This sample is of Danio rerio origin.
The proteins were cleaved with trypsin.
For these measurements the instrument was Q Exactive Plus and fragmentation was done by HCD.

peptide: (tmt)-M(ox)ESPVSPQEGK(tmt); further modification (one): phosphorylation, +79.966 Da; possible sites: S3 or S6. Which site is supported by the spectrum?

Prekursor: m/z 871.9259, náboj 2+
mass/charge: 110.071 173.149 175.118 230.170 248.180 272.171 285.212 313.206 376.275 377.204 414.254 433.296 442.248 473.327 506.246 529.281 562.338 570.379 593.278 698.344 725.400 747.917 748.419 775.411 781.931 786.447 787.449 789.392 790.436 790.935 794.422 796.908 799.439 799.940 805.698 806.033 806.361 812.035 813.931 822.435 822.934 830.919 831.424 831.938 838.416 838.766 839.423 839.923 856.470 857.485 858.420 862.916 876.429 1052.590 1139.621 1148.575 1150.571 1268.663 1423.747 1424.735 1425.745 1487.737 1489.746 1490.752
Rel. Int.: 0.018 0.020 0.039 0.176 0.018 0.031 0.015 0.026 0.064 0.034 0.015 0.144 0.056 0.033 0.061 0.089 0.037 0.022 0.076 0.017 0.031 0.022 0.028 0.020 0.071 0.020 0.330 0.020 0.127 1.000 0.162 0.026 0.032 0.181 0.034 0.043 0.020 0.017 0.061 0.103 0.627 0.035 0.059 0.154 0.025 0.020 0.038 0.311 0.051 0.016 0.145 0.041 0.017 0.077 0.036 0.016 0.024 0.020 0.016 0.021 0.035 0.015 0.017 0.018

Position of the modification: S6. Written out: (tmt)-M(ox)ESPVS(ph)PQEGK(tmt). S6, not S3, is consistent with b3 at 593.278, b5 at 789.392 and y8 at 1150.571.

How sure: 99%
Fragment matches: 822.934 (prec-H3PO4(2+)), 787.449 (y5), 839.923 (prec-CH4SO(2+)), 230.170 (tag ion), 858.420 (b6-H3PO4), 433.296 (y2), 529.281 (b3-CH4SO), 1052.590 (y8-H3PO4), 593.278 (b3), 376.275 (y1), 506.246 (b2), 442.248 (b2-CH4SO), 856.470 (y6-H3PO4), 862.916 (prec-H2O(2+)), 562.338 (y3), 1139.621 (y9-H3PO4), 377.204 (b1), 725.400 (b5-CH4SO), 1150.571 (y8), 1268.663 (y10-H3PO4), 789.392 (b5)